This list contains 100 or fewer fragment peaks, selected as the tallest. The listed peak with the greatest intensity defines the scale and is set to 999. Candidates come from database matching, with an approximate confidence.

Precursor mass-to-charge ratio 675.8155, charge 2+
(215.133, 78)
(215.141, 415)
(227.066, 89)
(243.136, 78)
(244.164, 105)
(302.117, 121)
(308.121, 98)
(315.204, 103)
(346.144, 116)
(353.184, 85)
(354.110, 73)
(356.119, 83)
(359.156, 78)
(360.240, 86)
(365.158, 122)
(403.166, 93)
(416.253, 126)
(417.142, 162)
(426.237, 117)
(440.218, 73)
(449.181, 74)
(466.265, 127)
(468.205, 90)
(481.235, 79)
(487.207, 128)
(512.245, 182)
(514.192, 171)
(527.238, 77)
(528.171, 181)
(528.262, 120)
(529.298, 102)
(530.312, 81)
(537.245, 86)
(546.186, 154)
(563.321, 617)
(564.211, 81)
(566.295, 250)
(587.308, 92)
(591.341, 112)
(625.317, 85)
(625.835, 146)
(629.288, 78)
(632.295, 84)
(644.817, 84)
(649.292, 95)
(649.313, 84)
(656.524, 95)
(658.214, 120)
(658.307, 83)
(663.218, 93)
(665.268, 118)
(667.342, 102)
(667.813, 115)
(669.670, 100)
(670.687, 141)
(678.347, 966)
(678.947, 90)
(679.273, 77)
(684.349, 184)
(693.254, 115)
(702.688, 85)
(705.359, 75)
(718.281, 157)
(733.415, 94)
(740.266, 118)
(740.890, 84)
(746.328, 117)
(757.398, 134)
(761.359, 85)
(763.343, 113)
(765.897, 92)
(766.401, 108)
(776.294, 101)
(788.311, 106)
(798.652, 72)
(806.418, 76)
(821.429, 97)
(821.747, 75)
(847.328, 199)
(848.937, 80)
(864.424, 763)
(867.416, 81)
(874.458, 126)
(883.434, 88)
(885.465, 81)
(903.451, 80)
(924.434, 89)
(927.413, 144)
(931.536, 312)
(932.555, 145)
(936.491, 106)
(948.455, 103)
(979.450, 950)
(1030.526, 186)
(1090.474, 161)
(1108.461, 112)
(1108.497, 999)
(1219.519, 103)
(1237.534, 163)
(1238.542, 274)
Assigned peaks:
y2: 244.164
y3: 315.204
y4: 416.253
y5: 563.321
y6: 678.347
y7: 864.424
y8: 979.450
y9: 1108.497
y10: 1237.534
b2: 243.136
b4: 487.207
b6: 788.311
y9-H2O: 1090.474
y10-H2O: 1219.519
a2: 215.141
internal-DWD: 417.142
internal-WDF: 449.181
internal-EDWD: 546.186
internal-DWDF: 564.211
Peptide candidates:
1. LEEDWDFTAPK - 99%
Molecular formula: C62H87N13O21 | Precursor error: +1.8 ppm | Backbone bonds with an ion: 9 of 10 | Residues whose order the peaks leave open: P10-K11

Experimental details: Source species: Adineta vaga. Enzyme used for proteolysis: trypsin. Data were collected on timsTOF Pro.